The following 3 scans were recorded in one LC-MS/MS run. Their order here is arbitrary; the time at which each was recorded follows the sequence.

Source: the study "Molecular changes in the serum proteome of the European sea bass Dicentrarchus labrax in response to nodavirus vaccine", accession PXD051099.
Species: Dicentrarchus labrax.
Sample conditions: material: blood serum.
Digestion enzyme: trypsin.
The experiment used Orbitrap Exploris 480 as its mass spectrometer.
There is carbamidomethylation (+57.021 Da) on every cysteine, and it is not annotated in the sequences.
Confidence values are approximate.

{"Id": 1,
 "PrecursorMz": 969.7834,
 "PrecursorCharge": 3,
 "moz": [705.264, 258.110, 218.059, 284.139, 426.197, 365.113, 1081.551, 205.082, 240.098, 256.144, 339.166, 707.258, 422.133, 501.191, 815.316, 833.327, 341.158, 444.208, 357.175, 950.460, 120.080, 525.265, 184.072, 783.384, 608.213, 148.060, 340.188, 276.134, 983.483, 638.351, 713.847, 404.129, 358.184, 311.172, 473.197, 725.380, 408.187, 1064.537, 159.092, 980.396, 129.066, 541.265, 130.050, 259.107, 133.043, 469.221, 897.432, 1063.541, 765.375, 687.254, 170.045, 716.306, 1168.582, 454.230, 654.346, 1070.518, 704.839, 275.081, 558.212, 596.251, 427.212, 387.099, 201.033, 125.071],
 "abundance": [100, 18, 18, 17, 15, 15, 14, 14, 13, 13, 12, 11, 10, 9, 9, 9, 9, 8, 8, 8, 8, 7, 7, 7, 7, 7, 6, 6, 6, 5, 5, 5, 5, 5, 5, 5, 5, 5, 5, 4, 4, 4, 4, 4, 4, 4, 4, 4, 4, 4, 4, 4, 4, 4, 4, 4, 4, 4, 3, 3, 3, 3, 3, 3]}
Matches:
- EQVSPLENAISGNSMGSLIFQPWGCGE (99%)
Peak assignments: 120.08 Imm-F | 130.05 y1-H2O | 133.04 Imm-C(cam) | 148.06 y1 | 159.09 Imm-W | 205.08 y2 | 218.06 int. GC | 240.10 b2-H2O | 256.14 int. PW-CO | 258.11 b2 | 275.08 int. GCG | 276.13 int. FQ | 284.14 int. PW | 339.17 b3-H2O | 340.19 int. PLE | 341.16 int. PWG | 357.18 b3 | 365.11 y3 | 404.13 y4-H2O | 422.13 y4 | 426.20 b4-H2O | 444.21 b4 | 454.23 int. PLEN | 469.22 int. QPWG | 501.19 int. PWGC | 525.27 int. PLENA | 541.27 b5 | 558.21 int. PWGCG | 608.21 y5 | 638.35 int. PLENAI | 654.35 b6 | 687.25 y6-H2O | 705.26 y6 | 765.38 b7-H2O | 783.38 b7 | 815.32 y7-H2O | 833.33 y7 | 897.43 b8 | 950.46 b9-H2O | 980.40 y8 | 1063.54 b10-H2O | 1064.54 b10-NH3 | 1081.55 b10 | 1168.58 b11
Retention time: 99.8 min

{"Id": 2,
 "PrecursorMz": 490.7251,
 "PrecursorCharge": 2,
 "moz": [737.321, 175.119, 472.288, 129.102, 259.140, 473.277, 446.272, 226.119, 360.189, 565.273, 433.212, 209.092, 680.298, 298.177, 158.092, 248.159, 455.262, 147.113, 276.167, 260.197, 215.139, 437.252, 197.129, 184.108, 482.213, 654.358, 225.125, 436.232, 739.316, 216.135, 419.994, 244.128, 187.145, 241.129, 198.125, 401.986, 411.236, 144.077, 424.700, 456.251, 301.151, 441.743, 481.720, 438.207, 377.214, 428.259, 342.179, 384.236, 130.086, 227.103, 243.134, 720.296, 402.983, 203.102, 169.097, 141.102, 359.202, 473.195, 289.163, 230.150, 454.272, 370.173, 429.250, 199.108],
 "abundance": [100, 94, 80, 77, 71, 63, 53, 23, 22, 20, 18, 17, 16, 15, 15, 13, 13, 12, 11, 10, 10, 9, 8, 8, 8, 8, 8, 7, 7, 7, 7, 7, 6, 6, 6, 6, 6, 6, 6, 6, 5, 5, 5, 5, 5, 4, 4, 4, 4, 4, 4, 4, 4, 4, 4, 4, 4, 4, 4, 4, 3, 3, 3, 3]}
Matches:
- DKGDEFNR (99%)
Peak assignments: 158.09 y1-NH3 | 175.12 y1 | 216.14 a2 | 226.12 b2-H2O | 227.10 b2-NH3 | 244.13 b2 | 289.16 y2 | 301.15 b3 | 424.70 y7-NH3^2+ | 433.21 y7^2+ | 436.23 y3 | 481.72 prec-H2O^2+ | 482.21 prec-NH3^2+ | 565.27 y4 | 680.30 y5 | 720.30 y6-NH3 | 737.32 y6
Retention time: 19.2 min

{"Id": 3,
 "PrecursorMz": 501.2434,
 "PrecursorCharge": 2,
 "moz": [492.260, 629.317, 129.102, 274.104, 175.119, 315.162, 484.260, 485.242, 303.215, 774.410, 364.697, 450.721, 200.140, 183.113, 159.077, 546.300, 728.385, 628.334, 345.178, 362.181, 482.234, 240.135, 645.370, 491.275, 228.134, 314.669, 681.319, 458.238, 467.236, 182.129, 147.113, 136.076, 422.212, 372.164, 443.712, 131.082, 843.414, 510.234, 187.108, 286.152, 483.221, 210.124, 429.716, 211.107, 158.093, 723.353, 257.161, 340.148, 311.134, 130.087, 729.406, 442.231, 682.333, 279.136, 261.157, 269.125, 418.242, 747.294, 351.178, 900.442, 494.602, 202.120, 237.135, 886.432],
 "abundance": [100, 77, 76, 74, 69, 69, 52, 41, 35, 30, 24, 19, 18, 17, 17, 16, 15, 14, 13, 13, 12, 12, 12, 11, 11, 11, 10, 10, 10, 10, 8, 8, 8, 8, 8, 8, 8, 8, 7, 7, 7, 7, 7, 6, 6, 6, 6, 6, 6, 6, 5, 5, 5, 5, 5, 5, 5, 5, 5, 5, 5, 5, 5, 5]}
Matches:
- TGDVHGRYP (99%)
Peak assignments: 131.08 a2 | 136.08 Imm-Y | 159.08 b2 | 237.14 int. VH | 274.10 b3 | 279.14 y2 | 315.16 y5^2+ | 362.18 b7^2+ | 364.70 y6^2+ | 422.21 y7^2+ | 443.71 b8^2+ | 450.72 y8^2+ | 482.23 a5 | 492.26 y4 | 510.23 b5 | 629.32 y5 | 723.35 b7 | 728.39 y6 | 843.41 y7 | 900.44 y8
Retention time: 13.2 min